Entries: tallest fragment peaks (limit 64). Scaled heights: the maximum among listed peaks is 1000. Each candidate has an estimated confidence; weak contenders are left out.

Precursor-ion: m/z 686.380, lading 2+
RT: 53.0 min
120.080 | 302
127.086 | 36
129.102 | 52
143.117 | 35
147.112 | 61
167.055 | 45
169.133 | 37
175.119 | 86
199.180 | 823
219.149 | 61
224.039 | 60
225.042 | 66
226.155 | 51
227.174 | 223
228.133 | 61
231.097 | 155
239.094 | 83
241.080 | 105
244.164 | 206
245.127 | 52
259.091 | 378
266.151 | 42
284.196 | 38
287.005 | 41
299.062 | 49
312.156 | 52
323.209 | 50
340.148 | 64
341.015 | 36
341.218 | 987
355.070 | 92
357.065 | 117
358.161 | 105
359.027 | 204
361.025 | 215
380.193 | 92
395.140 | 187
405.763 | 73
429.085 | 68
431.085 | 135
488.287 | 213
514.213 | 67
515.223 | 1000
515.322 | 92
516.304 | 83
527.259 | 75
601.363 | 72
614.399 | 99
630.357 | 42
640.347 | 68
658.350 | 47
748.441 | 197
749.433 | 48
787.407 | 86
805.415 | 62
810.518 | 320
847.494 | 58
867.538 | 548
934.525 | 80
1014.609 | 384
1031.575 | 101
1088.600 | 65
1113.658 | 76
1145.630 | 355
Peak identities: y1 +R (175.12) | y5 (614.40) | y7 +PV (810.52) | y7++ (405.76) | y8 +G (867.54) | y9 +F (1014.61) | b2 +EE (259.09) | b3 +V (358.16) | b2-H2O (241.08) | b3-H2O (340.15) | a2 (231.10) | internal NLI (341.22) | F immonium (120.08)
Shortlist:
* EEVFGPVVNLIR, 0.90
Monoisotopic mass: 1370.7558 Da
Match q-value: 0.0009
Stretches of unproven order: P6-V7, V8-I11

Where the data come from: Peptides were generated by digestion with trypsin. MS instrument: Q Exactive HF.